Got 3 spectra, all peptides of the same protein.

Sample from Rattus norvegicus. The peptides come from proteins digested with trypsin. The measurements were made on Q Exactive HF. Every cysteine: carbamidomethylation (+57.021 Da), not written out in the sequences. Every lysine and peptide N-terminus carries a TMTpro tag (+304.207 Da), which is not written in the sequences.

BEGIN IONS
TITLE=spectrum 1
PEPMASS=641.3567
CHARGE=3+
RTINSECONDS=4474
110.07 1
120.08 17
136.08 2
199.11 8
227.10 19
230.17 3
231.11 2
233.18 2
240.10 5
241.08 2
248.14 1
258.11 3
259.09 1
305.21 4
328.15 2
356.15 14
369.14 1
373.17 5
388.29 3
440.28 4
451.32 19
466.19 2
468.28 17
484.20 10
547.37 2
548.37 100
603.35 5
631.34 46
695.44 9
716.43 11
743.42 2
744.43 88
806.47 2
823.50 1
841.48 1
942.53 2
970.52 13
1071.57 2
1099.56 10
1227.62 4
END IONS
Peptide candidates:
1) YYLPEEQFPK (99%)
Fragment matches:
451.32 y1
548.37 y2
695.44 y3
823.50 y4
468.28 b1
631.34 b2
744.43 b3
841.48 b4
970.52 b5
1099.56 b6
1227.62 b7
806.47 y4-NH3
440.28 a1
603.35 a2
716.43 a3
942.53 a5
1071.57 a6
199.11 internal PE-CO
227.10 internal PE
240.10 internal EQ-H2O
241.08 internal EE-H2O
258.11 internal EQ
259.09 internal EE
356.15 internal PEE
484.20 internal PEEQ
120.08 Imm-F
136.08 Imm-Y
305.21 intact tag

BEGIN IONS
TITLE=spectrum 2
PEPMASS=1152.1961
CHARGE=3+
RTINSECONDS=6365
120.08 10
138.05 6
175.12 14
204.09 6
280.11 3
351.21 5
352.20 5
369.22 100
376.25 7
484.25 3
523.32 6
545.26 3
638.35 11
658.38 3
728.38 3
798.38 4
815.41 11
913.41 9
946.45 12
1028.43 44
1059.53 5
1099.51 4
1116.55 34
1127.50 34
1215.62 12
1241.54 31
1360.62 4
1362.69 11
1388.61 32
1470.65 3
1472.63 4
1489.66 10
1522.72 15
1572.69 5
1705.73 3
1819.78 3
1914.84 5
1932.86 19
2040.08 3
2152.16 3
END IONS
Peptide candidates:
1) AFDCDDVNFTTDNLCFVGLMSMIDPPR (99%)
Fragment matches:
175.12 y1
369.22 y3
484.25 y4
728.38 y6
815.41 y7
946.45 y8
1059.53 y9
1116.55 y10
1215.62 y11
1362.69 y12
1522.72 y13
376.25 b1
523.32 b2
638.35 b3
798.38 b4
913.41 b5
1028.43 b6
1127.50 b7
1241.54 b8
1388.61 b9
1489.66 b10
1705.73 b12
1819.78 b13
1932.86 b14
351.21 y3-H2O
352.20 y3-NH3
1472.63 b10-NH3
1572.69 b11-H2O
1914.84 b14-H2O
1099.51 a7
1360.62 a9
120.08 Imm-F

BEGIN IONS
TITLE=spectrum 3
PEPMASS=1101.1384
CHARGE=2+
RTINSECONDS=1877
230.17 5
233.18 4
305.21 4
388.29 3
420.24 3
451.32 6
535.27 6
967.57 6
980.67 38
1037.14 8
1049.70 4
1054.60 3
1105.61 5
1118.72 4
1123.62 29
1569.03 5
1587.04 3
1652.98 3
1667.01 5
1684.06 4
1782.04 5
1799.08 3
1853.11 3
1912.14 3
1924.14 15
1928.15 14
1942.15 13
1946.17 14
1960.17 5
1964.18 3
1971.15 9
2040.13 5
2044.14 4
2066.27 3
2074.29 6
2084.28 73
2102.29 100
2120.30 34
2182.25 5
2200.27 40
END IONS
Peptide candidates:
1) DDKSS(+79.97)PKK (99%)
Fragment matches:
451.32 y1
980.67 y3
1667.01 y6
1782.04 y7
420.24 b1
535.27 b2
967.57 b3
1054.60 b4
1049.70 y4-H3PO4
1569.03 y6-H3PO4
1684.06 y7-H3PO4
1123.62 b5-H3PO4
1652.98 b7-H3PO4
305.21 intact tag

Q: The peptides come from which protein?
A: Sodium/potassium-transporting ATPase subunit alpha-3 (Atp1a3, P06687).

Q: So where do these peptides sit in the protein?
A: DDKSSPKK (6-13), YYLPEEQFPK (548-557), AFDCDDVNFTTDNLCFVGLMSMIDPPR (560-586).

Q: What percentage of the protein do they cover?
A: The protein has 1013 residues and they cover 45 of them (4%).